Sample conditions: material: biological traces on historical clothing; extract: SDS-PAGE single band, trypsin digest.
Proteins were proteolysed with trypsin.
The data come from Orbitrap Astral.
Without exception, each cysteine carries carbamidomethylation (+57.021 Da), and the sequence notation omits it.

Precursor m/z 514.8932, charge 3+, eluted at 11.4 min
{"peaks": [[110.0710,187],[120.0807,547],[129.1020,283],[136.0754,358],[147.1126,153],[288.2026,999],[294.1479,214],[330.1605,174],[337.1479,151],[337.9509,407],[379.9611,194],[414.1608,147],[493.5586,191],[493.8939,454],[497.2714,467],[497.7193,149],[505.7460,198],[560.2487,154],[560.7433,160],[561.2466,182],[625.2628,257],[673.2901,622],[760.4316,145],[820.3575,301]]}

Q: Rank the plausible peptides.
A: TREGNDFYHEM(+15.99)K
Reliability: confident

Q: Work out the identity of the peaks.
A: 147.1126 y1+, 294.1479 y2+, 560.2487 y4+, 673.2901 b6+, 337.1479 b6++, 820.3575 b7+, 560.7433 b9++, 625.2628 b10++, 129.1020 y1-H2O+, 493.5586 precursor-CH4SO+++, 110.0710 H immonium, 120.0807 F immonium, 136.0754 Y immonium, 561.2466 b9++ iso1

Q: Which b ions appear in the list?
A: b6, b7, b9 and b10.

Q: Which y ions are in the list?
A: y1, y2 and y4.

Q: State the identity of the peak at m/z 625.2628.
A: Assignment for m/z 625.2628: b10++, i.e. the first 10 residues (TREGNDFYHE), charge 2+.